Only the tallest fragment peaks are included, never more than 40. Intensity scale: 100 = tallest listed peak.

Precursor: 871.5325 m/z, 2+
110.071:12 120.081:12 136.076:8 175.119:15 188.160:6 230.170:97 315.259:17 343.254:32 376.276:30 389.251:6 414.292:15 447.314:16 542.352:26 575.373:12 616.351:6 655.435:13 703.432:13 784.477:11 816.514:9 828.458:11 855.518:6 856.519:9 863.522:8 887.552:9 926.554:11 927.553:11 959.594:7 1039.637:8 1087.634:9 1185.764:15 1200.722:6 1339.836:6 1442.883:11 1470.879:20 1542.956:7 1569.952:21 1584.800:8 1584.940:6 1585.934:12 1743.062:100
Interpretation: (+229.16)-LAQLEAALQQAK(+229.16), probability 99%
Mods: a TMT 6/10/11-plex tag on the N-terminus and a TMT 6/10/11-plex tag on K12; Formula: C72[13C]8H138N18[15N]2O22; Theoretical neutral mass: 1741.0504 Da; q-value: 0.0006; Protein: Keratin, type II cytoskeletal 80 (KRT80, Q6KB66); Location: 345-356; Observed mass: 1741.050 Da
Peak identities: y1+ (376.28), y2+ (447.31), y3+ (575.37), y4+ (703.43), y5+ (816.51), y6+ (887.55), y8+ (1087.63), y9+ (1200.72), b1+ (343.25), b2+ (414.29), b3+ (542.35), b4+ (655.44), b5+ (784.48), b6+ (855.52), b7+ (926.55), b8+ (1039.64), a1+ (315.26), tag ion (230.17), b7+ isotope (927.55)

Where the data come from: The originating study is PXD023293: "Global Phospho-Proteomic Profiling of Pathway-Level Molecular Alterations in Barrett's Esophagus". organism=Homo sapiens. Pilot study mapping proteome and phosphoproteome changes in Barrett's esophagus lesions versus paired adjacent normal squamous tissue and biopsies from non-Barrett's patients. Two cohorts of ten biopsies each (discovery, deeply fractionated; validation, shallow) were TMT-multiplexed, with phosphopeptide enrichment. Biopsies lysed in 8 M urea, homogenized, reduced/alkylated, trypsin digested, TMT-11plex labelled and pooled; offline reverse-phase fractionation (discovery cohort); TiO2 phosphopeptide enrichment; Easy nLC 1200 nanoflow LC on Q Exactive HF-X, HCD; MaxQuant search. Recorded for this sample: material: esophageal biopsy; multiplexed: Barrett's esophagus, paired adjacent normal and non-Barrett's control biopsies. Digestion protease: trypsin. MS used: Q Exactive HF-X. Fragments with a clear isotope pattern were recalculated as singly charged ions.